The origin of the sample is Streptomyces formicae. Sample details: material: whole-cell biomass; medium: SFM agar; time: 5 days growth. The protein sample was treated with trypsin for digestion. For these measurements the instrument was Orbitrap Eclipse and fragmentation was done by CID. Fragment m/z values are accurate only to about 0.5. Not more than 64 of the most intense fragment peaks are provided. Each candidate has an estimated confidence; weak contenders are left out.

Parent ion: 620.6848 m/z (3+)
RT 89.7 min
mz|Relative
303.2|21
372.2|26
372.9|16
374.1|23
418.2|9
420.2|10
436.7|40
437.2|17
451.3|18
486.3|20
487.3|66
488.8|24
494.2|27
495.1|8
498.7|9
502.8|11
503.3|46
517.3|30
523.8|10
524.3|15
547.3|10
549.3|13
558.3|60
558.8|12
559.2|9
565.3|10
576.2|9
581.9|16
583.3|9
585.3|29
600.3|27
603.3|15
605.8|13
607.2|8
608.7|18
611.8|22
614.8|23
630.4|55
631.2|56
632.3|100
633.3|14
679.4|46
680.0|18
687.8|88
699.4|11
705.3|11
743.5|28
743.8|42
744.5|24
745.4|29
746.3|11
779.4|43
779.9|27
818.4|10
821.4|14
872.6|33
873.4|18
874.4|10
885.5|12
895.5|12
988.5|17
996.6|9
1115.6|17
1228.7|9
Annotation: 303.2 y2 | 374.1 y3 | 503.3 y4 | 632.3 y5 | 745.4 y6 | 437.2 y7++ | 988.5 y8 | 418.2 b1 | 517.3 b2 | 630.4 b3 | 743.5 b4 | 872.6 b5 | 494.2 b6++ | 1115.6 b7 | 558.3 b7++ | 1228.7 b8 | 679.4 b9++ | 743.8 b10++ | 779.4 b11++ | 549.3 b7-H2O++ | 633.3 y5 isotope | 746.3 y6 isotope
Top candidate: (tmtpro)-IVILEDQLEEAQR
ID confidence: very strong, 99%
Mods: a TMTpro tag on the N-terminus
Elemental formula: C75[13C]7H139N19[15N]2O27
Calculated mass: 1859.0325 Da
Mass error: +0.0 ppm
Bond coverage: 11 of 12
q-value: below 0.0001
Precursor neutral mass: 1859.033 Da